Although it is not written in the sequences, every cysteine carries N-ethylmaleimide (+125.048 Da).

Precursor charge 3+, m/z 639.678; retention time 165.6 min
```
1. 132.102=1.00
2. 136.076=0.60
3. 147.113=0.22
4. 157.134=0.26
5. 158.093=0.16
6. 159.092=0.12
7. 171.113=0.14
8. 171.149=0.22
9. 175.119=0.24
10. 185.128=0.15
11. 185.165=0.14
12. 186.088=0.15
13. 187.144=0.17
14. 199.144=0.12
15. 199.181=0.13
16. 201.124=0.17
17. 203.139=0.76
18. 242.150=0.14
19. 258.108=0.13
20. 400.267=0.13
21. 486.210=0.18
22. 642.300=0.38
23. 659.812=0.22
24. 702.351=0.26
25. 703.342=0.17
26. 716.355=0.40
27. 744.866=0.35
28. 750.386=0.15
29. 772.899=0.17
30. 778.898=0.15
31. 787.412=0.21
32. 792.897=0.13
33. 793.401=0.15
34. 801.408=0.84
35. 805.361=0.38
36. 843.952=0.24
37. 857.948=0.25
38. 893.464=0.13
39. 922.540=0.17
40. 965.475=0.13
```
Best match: NAYHGVYKQEQILGLAL (very strong)
Formula: C88H137N23O25
Bonds covered: 10 of 16
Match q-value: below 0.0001
Measured neutral mass: 1916.012 Da
Marked peaks: 132.102 [y_1 +L]; 203.139 [y_2 +A]; 186.088 [b_2 +NA]; 486.210 [b_4 +YH]; 642.300 [b_6 +GV]; 805.361 [b_7 +Y]; 659.812 [b_11(2+)]; 716.355 [b_12(2+) +I]; 772.899 [b_13(2+) +L]; 801.408 [b_14(2+) +G]; 857.948 [b_15(2+) +L]; 893.464 [b_16(2+) +A]; 185.128 [y_2-18]; 792.897 [b_14-17(2+)]; 158.093 [a_2]; 171.113 [int LG]; 242.150 [int QI]; 258.108 [int QE]; 136.076 [imm(Y)]; 793.401 [b_14-17(2+) 13C]

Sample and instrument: Species: Drosophila melanogaster. Sample details: strain: S2R+; material: cells; genotype: control knockdown (lacZ dsRNA). Digest: trypsin. The mass spectrometer used was Q Exactive Plus, with HCD as the fragmentation method.